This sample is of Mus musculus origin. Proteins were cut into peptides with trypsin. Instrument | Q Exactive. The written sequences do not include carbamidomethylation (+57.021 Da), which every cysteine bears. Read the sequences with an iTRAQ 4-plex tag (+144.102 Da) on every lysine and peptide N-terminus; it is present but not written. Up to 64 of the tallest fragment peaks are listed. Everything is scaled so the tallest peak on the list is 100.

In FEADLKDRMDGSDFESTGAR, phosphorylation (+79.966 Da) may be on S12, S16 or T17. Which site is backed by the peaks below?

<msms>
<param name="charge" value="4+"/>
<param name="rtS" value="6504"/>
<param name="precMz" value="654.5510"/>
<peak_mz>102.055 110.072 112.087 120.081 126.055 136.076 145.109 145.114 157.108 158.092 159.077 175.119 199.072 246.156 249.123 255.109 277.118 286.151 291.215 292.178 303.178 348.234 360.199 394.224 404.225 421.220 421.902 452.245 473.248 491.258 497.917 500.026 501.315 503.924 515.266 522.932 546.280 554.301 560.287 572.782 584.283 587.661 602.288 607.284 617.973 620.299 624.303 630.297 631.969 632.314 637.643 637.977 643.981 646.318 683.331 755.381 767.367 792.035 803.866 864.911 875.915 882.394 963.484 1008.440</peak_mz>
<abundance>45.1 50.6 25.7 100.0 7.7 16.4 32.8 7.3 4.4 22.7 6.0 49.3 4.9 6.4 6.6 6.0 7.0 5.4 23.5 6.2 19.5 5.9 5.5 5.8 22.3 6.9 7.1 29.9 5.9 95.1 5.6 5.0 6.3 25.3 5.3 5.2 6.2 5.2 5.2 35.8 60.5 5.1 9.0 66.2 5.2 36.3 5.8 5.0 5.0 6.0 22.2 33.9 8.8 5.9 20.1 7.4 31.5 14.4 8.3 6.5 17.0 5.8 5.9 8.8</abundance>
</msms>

The answer is S12, corresponding to FEADLKDRMDGS(ph)DFESTGAR. Localization to S12 is in line with y5 at 491.258, y6 at 620.299 and y7 at 767.367; localization to S16 is not. A modification at S12 accounts for y5 at 491.258, y6 at 620.299 and y7 at 767.367, whereas one at T17 does not.

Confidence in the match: near certain, 99%
Matched peaks: 175.119 [y1]; 246.156 [y2]; 303.178 [y3]; 404.225 [y4]; 491.258 [y5]; 620.299 [y6]; 767.367 [y7]; 882.394 [y8]; 292.178 [b1]; 421.220 [b2]; 607.284 [b4]; 554.301 [b7++]; 421.902 [b8+++]; 755.381 [b10++]; 503.924 [b10+++]; 522.932 [b11+++]; 157.108 [y1-H2O]; 158.092 [y1-NH3]; 286.151 [y3-NH3]; 473.248 [y5-H2O]; 602.288 [y6-H2O]; 1008.440 [y10-H3PO4]; 875.915 [b13-H3PO4++]; 159.077 [int. TG]; 249.123 [int. FE-CO]; 277.118 [int. FE]; 501.315 [int. DLK]; 102.055 [E immonium]; 112.087 [R-NH3 immonium]; 120.081 [F immonium]; 145.109 [cleaved tag]